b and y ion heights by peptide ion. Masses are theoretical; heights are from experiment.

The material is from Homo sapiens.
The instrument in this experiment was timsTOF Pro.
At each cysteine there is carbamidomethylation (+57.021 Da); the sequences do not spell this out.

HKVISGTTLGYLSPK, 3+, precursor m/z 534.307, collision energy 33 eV
[266.161, 53] b2
[331.198, 100] y3
[365.230, 83] b3
[439.753, 53] y8^2
[444.282, 19] y4
[478.314, 72] b4
[490.277, 21] y9^2
[607.345, 75] y5
[622.367, 46] b6
[664.366, 67] y6
[723.415, 84] b7
[777.451, 65] y7
[824.462, 82] b8

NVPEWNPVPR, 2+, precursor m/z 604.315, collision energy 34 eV
[272.172, 34] y2
[440.214, 37] b4
[468.293, 34] y4
[582.336, 74] y5
[768.415, 53] y6
[897.458, 100] y7
[994.510, 58] y8

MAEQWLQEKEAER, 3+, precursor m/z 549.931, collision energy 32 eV
[375.199, 68] y3
[445.222, 100] y7^2
[501.764, 73] y8^2
[504.241, 54] y4
[594.804, 97] y9^2
[632.336, 59] y5
[658.833, 61] y10^2
[723.355, 65] y11^2
[758.873, 95] y12^2
[761.379, 72] y6
[889.437, 55] y7
[1002.521, 44] y8
[1188.601, 61] y9
[1316.659, 93] y10